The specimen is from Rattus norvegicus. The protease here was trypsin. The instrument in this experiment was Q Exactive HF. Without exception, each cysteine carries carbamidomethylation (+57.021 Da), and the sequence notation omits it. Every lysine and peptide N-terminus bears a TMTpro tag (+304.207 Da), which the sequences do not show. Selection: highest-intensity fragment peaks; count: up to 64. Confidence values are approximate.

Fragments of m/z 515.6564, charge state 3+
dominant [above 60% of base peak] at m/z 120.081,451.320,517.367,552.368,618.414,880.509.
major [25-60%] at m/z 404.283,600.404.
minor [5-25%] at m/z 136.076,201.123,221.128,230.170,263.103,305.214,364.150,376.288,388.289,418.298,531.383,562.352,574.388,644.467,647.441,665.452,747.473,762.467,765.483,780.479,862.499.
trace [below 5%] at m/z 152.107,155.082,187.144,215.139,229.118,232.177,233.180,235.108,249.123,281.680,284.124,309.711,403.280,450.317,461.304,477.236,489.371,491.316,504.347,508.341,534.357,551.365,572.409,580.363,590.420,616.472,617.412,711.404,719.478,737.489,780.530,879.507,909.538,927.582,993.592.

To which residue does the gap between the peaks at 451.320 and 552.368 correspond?
Gap 101.048: threonine (T), residue mass 101.048.

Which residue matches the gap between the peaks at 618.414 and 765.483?
Peak-to-peak difference 147.069; matches phenylalanine (F), residue mass 147.068.

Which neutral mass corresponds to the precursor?
1543.947 Da, which is the difference m/z − 1.00728 multiplied by 3.

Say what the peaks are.
m/z 120.081: imm F
m/z 187.144: int. LT-CO
m/z 201.123: int. DL-CO
m/z 215.139: int. LT
m/z 221.128: int. TF-CO
m/z 229.118: int. DL
m/z 235.108: int. FD-CO
m/z 249.123: int. TF
m/z 263.103: int. FD
m/z 305.214: whole tag
m/z 364.150: int. TFD
m/z 376.288: a1
m/z 404.283: b1
m/z 451.320: y1
m/z 477.236: int. LTFD
m/z 489.371: a2
m/z 517.367: b2
m/z 534.357: y2-H2O
m/z 552.368: y2
m/z 590.420: a3
m/z 600.404: b3-H2O
m/z 618.414: b3
m/z 647.441: y3-H2O
m/z 665.452: y3
m/z 737.489: a4
m/z 747.473: b4-H2O
m/z 762.467: y4-H2O
m/z 765.483: b4
m/z 780.479: y4
m/z 862.499: b5-H2O
m/z 880.509: b5
m/z 909.538: y5-H2O
m/z 993.592: b6

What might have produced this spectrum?
1. VLTFDLTK	99%

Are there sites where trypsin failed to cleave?
Missed cleavages: none.

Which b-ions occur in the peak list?
b1, b2, b3, b4, b5 and b6.

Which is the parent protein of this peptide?
Structural maintenance of chromosomes protein 1A (Smc1a, Q9Z1M9), residues 1215 to 1222.

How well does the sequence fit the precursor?
Calculated m/z: 515.6563; error: +0.2 ppm.